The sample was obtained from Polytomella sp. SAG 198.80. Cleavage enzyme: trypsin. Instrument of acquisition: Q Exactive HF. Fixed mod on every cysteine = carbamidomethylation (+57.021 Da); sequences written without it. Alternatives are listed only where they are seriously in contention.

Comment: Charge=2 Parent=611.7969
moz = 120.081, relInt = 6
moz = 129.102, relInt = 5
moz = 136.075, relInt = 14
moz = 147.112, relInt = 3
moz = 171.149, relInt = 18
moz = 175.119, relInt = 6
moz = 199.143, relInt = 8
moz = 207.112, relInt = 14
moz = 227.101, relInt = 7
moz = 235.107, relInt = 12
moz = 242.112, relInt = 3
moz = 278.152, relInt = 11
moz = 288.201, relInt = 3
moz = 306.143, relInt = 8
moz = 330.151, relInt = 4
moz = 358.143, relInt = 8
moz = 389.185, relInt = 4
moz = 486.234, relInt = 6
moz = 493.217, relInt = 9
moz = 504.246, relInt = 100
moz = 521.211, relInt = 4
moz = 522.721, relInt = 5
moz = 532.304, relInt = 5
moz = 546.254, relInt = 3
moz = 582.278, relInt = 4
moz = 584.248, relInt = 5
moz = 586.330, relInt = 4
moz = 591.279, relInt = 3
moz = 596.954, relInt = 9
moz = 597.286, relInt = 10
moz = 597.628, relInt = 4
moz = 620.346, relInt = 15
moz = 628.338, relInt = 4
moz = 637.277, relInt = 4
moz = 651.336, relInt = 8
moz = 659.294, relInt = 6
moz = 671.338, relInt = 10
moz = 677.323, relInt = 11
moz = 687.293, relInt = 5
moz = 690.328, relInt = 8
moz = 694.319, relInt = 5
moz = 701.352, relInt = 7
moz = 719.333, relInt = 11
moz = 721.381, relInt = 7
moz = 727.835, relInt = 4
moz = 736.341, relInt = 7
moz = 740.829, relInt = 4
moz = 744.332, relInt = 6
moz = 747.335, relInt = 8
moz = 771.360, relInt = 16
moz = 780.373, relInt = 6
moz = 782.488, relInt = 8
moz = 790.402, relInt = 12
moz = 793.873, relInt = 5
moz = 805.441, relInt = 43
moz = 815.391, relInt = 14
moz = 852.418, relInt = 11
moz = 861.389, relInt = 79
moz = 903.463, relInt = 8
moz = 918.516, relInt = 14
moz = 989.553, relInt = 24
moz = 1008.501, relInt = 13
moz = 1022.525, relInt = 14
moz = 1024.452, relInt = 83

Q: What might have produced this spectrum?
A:
1. VVYGGGWPEMK (very strong)

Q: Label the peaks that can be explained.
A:
147.112 y1+
278.152 y2+
504.246 y4+
690.328 y5+
861.389 y8+
1024.452 y9+
199.143 b2+
129.102 y1-H2O+
389.185 y3-H2O+
486.234 y4-H2O+
171.149 a2+
227.101 internal-PE
358.143 internal-PEM
136.075 Y immonium

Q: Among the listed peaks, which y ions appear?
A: y1, y2, y4, y5, y8 and y9.

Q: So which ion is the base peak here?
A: m/z 504.246 is assigned as y4+, that is, the last 4 residues (PEMK), charge 1+.

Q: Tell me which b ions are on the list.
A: b2.

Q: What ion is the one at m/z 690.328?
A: m/z 690.328 is due to y5+, that is, the last 5 residues (WPEMK), charge 1+.